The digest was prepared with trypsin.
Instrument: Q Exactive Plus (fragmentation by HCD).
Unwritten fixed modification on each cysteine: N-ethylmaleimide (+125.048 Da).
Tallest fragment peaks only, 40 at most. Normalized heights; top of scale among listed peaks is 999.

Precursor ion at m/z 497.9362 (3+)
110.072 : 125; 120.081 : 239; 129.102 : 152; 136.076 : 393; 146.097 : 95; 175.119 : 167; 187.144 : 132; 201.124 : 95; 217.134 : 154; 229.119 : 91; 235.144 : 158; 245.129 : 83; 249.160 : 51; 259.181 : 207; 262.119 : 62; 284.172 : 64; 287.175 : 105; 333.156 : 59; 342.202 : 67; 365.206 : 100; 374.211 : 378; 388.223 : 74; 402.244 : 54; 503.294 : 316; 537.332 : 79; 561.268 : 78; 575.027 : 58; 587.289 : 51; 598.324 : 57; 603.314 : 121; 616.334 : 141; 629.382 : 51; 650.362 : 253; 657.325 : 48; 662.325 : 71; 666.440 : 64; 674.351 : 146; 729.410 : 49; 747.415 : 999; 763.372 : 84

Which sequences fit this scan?
LDLFNAAPFTVQR (99%)

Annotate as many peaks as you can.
[(175.119, "y1"), (402.244, "y3"), (503.294, "y4"), (650.362, "y5"), (747.415, "y6"), (374.211, "y6 2+"), (229.119, "b2"), (342.202, "b3"), (603.314, "b5"), (674.351, "b6"), (729.410, "y6-H2O"), (365.206, "y6-H2O 2+"), (657.325, "b6-NH3"), (201.124, "a2"), (217.134, "internal PF-CO"), (245.129, "internal PF"), (262.119, "internal FN"), (333.156, "internal FNA"), (120.081, "immonium F")]

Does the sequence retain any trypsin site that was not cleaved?
None present.